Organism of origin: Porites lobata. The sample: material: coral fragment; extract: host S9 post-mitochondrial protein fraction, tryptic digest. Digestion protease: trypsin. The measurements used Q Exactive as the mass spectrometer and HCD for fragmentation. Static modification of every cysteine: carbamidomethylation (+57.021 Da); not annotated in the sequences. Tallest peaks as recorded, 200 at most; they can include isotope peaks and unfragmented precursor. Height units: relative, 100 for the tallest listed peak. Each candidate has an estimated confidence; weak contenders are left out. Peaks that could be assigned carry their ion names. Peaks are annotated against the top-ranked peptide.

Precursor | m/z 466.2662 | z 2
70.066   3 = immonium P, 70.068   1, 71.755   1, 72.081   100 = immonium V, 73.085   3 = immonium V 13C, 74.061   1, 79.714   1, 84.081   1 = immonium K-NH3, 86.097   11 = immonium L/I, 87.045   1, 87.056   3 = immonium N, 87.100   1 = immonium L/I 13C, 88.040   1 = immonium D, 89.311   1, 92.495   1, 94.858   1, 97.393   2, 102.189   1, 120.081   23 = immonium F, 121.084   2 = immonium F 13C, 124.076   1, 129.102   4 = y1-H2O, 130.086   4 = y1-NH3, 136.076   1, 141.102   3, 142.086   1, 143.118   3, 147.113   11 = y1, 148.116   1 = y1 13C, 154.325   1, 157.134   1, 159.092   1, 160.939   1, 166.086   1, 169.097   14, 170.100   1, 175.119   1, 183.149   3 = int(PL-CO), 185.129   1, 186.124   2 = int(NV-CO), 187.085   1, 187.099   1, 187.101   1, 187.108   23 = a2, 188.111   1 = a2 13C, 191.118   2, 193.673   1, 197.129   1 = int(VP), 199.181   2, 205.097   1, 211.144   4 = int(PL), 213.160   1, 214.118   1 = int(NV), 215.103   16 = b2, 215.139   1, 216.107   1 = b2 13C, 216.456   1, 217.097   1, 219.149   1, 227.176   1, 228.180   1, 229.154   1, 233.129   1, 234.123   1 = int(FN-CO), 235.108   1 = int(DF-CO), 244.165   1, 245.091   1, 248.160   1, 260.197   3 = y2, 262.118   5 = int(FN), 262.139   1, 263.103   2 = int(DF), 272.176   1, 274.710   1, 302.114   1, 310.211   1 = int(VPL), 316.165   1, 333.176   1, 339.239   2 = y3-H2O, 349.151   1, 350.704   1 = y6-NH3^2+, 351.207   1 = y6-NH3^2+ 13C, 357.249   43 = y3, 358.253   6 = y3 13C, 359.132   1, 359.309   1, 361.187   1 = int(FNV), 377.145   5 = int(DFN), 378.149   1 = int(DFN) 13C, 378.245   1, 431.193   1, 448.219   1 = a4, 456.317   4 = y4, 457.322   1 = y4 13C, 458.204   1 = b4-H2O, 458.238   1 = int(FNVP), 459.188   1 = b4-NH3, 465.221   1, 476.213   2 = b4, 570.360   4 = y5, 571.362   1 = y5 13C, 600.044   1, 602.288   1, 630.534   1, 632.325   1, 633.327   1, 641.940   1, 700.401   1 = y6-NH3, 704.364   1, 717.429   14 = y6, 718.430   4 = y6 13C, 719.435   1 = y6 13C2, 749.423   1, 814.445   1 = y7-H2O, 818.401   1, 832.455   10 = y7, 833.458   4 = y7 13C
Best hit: VDFNVPLK
Confidence in the match: near certain
Elemental formula: C44H70N10O12 | Theoretical neutral mass: 930.5175 Da | Protein match: Phosphoglycerate kinase (PLOB_00032916, A0ABN8NYX7) | Position in protein: 22-29 | Observed mass: 930.518 Da | Stretches of unproven order: none